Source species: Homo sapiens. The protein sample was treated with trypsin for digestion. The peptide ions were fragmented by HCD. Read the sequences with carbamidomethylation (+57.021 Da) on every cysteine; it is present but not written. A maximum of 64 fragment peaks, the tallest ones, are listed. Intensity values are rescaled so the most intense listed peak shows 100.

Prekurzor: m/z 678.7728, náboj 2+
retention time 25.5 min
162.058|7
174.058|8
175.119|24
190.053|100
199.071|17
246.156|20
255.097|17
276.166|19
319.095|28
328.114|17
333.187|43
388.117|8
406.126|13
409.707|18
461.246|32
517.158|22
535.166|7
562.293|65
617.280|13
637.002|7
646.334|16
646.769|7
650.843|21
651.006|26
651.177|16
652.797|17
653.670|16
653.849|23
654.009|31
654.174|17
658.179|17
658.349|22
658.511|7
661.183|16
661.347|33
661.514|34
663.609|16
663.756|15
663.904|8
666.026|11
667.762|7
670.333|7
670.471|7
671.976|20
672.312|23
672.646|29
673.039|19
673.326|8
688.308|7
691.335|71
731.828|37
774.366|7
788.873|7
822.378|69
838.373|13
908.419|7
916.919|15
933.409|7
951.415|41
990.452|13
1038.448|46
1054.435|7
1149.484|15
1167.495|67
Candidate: [Acetyl]-M[Oxidation]ESEMETQSAR
ID confidence: 0.99
Protein: RNA-binding protein PNO1 (PNO1, Q9NRX1); Position in protein: 1-11
Assigned peaks:
162.06 a1
175.12 y1
190.05 b1
246.16 y2
255.10 b2-CH4SO
319.10 b2
333.19 y3
388.12 b3-H2O
406.13 b3
461.25 y4
517.16 b4-H2O
535.17 b4
562.29 y5
646.77 precursor-CH4SO²⁺
673.33 y6-H2O
691.34 y6
822.38 y7
933.41 y8-H2O
951.42 y8
1038.45 y9
1149.48 y10-H2O
1167.50 y10